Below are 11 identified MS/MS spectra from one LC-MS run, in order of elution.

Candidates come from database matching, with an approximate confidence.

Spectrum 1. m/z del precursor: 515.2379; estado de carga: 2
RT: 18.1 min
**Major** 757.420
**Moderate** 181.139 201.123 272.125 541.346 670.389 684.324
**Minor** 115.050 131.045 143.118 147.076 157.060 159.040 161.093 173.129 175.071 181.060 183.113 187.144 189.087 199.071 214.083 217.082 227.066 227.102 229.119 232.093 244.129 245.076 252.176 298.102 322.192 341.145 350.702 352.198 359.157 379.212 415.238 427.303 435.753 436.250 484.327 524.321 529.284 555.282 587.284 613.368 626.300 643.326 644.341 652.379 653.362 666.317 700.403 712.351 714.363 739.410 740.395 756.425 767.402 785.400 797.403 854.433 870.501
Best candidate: EDAANNYAR[Label:13C(6)] - 0.90
Labelled peaks:
181.139  y1
252.176  y2
415.238  y3
529.284  y4
643.326  y5
714.363  y6
785.400  y7
245.076  b2
626.300  y5-NH3
227.066  b2-H2O
298.102  b3-H2O
217.082  a2

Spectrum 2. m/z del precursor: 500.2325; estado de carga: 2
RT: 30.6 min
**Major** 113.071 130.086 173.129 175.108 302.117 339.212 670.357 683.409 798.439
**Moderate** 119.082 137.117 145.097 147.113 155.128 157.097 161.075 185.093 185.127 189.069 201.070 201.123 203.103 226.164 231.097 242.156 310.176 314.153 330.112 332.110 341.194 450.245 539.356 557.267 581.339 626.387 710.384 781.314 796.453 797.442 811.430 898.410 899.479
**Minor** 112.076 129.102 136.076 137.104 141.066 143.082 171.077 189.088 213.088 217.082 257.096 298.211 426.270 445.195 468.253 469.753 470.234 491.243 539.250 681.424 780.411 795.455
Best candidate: TC[+125.0477]LSEDAK[+8.0142] - 0.90
From protein: Eukaryotic translation initiation factor 4 gamma 3 (EIF4G3, O43432) | Taxon: Homo sapiens
Labelled peaks:
155.128  y1
226.164  y2
341.194  y3
470.234  y4
557.267  y5
670.357  y6
898.410  y7
330.112  b2
137.117  y1-H2O
539.250  y5-H2O
302.117  a2

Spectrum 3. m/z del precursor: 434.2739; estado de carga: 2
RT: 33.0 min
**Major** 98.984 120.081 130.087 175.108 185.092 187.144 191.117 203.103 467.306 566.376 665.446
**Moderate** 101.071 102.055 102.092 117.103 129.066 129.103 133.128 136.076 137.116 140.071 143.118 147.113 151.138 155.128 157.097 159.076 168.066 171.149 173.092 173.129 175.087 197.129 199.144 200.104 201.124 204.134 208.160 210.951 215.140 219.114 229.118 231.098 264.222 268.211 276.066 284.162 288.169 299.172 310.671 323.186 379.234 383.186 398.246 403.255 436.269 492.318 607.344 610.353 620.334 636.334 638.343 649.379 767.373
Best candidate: TTVVAQLK[Label:13C(6)15N(2)] - 0.99
From protein: Eukaryotic translation initiation factor 3 subunit E (EIF3E, P60228) | Taxon: Homo sapiens
Labelled peaks:
155.128  y1
268.211  y2
467.306  y4
566.376  y5
665.446  y6
203.103  b2
137.116  y1-H2O
185.092  b2-H2O
284.162  b3-H2O
175.108  a2
299.172  VAQ internal
101.071  imm Q

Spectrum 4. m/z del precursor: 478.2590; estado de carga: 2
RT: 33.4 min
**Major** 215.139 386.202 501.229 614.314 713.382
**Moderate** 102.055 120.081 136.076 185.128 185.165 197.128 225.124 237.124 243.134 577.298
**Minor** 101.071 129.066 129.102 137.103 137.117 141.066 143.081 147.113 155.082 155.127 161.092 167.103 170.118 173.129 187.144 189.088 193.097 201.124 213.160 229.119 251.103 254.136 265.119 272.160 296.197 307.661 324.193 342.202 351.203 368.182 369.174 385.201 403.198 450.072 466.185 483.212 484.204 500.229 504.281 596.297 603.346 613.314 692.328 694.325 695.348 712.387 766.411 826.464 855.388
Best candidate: ELVLDNSR[Label:13C(6)15N(4)] - 0.99
From protein: Acidic leucine-rich nuclear phosphoprotein 32 family member A (ANP32A, P39687) | Taxon: Homo sapiens
Labelled peaks:
185.128  y1
272.160  y2
386.202  y3
501.229  y4
614.314  y5
307.661  y5^2
713.382  y6
826.464  y7
243.134  b2
342.202  b3
369.174  y3-NH3
484.204  y4-NH3
596.297  y5-H2O
225.124  b2-H2O
324.193  b3-H2O
102.055  a1
215.139  a2
185.165  LV-CO internal
201.124  LD-CO internal
213.160  LV internal
229.119  LD internal

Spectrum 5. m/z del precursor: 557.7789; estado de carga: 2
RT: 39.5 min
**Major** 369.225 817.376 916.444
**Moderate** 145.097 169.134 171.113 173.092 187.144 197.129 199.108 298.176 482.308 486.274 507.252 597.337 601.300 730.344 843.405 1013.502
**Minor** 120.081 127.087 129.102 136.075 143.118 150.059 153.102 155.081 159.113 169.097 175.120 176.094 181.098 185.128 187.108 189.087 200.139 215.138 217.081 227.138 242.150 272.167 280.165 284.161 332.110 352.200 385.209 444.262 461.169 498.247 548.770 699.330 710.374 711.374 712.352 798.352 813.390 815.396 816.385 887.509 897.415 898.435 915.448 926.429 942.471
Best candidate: TPVSEDMLGR[Label:13C(6)15N(4)] - 0.99
Labelled peaks:
185.128  y1
242.150  y2
486.274  y4
601.300  y5
730.344  y6
817.376  y7
916.444  y8
1013.502  y9
507.252  y9^2
199.108  b2
298.176  b3
385.209  b4
898.435  y8-H2O
498.247  y9-H2O^2
181.098  b2-H2O
280.165  b3-H2O
171.113  a2
548.770  prec-H2O^2
159.113  VS-CO internal
169.097  VS-H2O internal
169.134  PV-CO internal
187.108  VS internal
189.087  SE-CO internal
197.129  PV internal
217.081  SE internal
284.161  PVS internal
332.110  SED internal

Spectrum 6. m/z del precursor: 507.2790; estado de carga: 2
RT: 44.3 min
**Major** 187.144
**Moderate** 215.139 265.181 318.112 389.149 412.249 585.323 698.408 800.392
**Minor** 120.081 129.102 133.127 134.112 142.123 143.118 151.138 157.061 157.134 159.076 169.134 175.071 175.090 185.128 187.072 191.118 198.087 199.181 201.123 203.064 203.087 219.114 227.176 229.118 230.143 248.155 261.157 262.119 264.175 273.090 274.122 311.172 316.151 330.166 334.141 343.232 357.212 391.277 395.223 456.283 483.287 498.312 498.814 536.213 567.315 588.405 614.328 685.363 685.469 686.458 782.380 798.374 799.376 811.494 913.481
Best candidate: SDLIEVATR[Label:13C(6)15N(4)] - 0.90
From protein: Tyrosine-protein kinase BAZ1B (BAZ1B, Q9UIG0) | Taxon: Homo sapiens
Labelled peaks:
185.128  y1
357.212  y3
456.283  y4
585.323  y5
698.408  y6
811.494  y7
203.064  b2
316.151  b3
567.315  y5-H2O
175.071  a2

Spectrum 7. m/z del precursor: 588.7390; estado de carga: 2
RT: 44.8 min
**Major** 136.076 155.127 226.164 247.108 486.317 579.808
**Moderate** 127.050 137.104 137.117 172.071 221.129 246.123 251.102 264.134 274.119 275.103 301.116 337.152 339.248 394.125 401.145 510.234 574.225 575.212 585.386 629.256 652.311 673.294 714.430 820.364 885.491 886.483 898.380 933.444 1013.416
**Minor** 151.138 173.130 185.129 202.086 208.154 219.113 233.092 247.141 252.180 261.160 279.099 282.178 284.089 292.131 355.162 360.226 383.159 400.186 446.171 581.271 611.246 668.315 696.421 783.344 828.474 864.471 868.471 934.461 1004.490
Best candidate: YDDMAAC[+125.0477]MK[+4.0251] - 0.90
From protein: 14-3-3 protein zeta/delta (YWHAZ, P63104) | Taxon: Homo sapiens
Labelled peaks:
151.138  y1
282.178  y2
510.234  y3
581.271  y4
652.311  y5
783.344  y6
898.380  y7
1013.416  y8
279.099  b2
394.125  b3
251.102  a2
136.076  imm Y

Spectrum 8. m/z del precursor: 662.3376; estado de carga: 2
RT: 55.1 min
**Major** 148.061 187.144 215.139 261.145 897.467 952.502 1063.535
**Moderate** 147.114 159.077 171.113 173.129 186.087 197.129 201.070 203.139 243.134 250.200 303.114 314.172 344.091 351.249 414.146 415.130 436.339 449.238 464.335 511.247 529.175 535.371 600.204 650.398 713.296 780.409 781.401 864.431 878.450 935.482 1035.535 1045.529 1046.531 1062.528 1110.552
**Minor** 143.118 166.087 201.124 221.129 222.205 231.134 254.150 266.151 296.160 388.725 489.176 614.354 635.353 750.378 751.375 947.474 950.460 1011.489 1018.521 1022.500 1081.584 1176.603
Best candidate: K[+8.0142]ITIADC[+125.0477]GQLE - 0.90
From protein: Peptidyl-prolyl cis-trans isomerase A (PPIA, P62937) | Taxon: Homo sapiens
Labelled peaks:
148.061  y1
261.145  y2
250.200  b2
351.249  b3
464.335  b4
535.371  b5
650.398  b6
878.450  b7
935.482  b8
1063.535  b9
243.134  y2-H2O
1045.529  b9-H2O
222.205  a2
436.339  a4
1035.535  a9
186.087  GQ internal
187.144  IT-CO internal
197.129  IT-H2O internal
215.139  IT internal
344.091  DC[+125.0477] internal
414.146  C[+125.0477]GQ internal
415.130  ADC[+125.0477] internal
529.175  DC[+125.0477]GQ internal

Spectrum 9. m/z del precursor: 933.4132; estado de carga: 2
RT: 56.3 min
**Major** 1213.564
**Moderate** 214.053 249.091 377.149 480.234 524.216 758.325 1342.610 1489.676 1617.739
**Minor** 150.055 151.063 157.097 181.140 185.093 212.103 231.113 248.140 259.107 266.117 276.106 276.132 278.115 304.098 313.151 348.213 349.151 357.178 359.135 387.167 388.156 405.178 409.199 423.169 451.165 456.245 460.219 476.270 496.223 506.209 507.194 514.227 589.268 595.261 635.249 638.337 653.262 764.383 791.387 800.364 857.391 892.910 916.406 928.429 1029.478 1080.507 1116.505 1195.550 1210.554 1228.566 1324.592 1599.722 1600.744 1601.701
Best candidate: TM[+15.9949]QFEPSTAVYDAC[+125.0477]R[+6.0201] - 0.90
From protein: Talin-2 (TLN2, Q9Y4G6) | Taxon: Homo sapiens
Labelled peaks:
181.140  y1
409.199  y2
480.234  y3
595.261  y4
758.325  y5
857.391  y6
928.429  y7
1029.478  y8
1116.505  y9
1213.564  y10
1342.610  y11
1489.676  y12
1617.739  y13
249.091  b2
377.149  b3
524.216  b4
653.262  b5
1195.550  y10-H2O
1324.592  y11-H2O
1599.722  y13-H2O
800.364  y13-H2O^2
185.093  b2-CH4SO
313.151  b3-CH4SO
359.135  b3-H2O
460.219  b4-CH4SO
506.209  b4-H2O
507.194  b4-NH3
635.249  b5-H2O
349.151  a3
496.223  a4
357.178  PSTA internal
387.167  QFE-H2O internal
405.178  QFE internal
423.169  M[+15.9949]QF internal
456.245  PSTAV internal

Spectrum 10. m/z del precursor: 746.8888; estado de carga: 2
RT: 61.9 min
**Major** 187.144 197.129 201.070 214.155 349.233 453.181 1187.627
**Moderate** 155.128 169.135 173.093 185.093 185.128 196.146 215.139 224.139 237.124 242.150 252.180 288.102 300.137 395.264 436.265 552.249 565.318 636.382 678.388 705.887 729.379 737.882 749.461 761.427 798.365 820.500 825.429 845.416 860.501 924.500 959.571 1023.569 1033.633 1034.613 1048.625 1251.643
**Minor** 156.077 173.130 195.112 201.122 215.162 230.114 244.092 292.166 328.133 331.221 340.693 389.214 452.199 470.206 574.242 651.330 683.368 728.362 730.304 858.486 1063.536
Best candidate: QIC[+125.0477]VVM[+15.9949]LESPPK[+8.0142] - 0.90
Labelled peaks:
155.128  y1
252.180  y2
349.233  y3
436.265  y4
678.388  y6
825.429  y7
924.500  y8
1023.569  y9
1251.643  y10
242.150  b2
470.206  b3
331.221  y3-H2O
761.427  y7-CH4SO
860.501  y8-CH4SO
959.571  y9-CH4SO
1187.627  y10-CH4SO
224.139  b2-H2O
452.199  b3-H2O
453.181  b3-NH3
552.249  b4-NH3
798.365  b6-NH3
214.155  a2
737.882  prec-H2O^2
185.093  SP internal
195.112  PP internal
300.137  C[+125.0477]V-CO internal
328.133  C[+125.0477]V internal

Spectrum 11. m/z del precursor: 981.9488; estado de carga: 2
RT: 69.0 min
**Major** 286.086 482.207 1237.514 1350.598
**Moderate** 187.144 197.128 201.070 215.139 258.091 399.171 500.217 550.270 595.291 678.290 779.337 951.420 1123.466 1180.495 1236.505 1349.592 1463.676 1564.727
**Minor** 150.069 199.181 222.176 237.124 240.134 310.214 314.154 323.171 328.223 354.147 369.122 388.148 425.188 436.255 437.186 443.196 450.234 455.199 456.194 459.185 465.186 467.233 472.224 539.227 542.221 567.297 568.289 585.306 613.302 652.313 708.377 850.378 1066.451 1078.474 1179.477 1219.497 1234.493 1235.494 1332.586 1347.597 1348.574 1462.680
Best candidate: GC[+125.0477]ITIIGGGDTATC[+125.0477]C[+125.0477]AK[+4.0251] - 0.90
From protein: Phosphoglycerate kinase 1 (PGK1, P00558) | Taxon: Homo sapiens
Labelled peaks:
222.176  y2
450.234  y3
678.290  y4
779.337  y5
850.378  y6
951.420  y7
1066.451  y8
1123.466  y9
1180.495  y10
1237.514  y11
1350.598  y12
1463.676  y13
1564.727  y14
286.086  b2
399.171  b3
500.217  b4
613.302  b5
1219.497  y11-H2O
1332.586  y12-H2O
482.207  b4-H2O
595.291  b5-H2O
708.377  b6-H2O
258.091  a2
472.224  a4
585.306  a5
187.144  IT-CO internal
197.128  IT-H2O internal
215.139  IT internal
310.214  ITI-H2O internal
328.223  ITI internal
425.188  C[+125.0477]IT-H2O internal
443.196  C[+125.0477]IT internal

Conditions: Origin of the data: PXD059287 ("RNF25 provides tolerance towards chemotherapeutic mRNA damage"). The biological material was derived from Homo sapiens. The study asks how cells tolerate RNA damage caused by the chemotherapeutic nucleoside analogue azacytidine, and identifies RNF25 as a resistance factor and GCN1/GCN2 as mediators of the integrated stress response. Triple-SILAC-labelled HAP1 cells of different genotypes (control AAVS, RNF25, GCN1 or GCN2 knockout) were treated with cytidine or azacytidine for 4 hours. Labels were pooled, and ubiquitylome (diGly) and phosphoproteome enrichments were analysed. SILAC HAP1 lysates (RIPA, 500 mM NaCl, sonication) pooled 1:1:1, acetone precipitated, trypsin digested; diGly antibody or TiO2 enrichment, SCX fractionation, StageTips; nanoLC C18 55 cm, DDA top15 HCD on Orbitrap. Conditions of this sample: strain: HAP1; material: cells; dose: 5 µM; time: 4 hours; extract: diGly (ubiquitin remnant) peptide enrichment. The sample was digested using trypsin. The instrument was Q Exactive Plus, and the fragmentation method was HCD.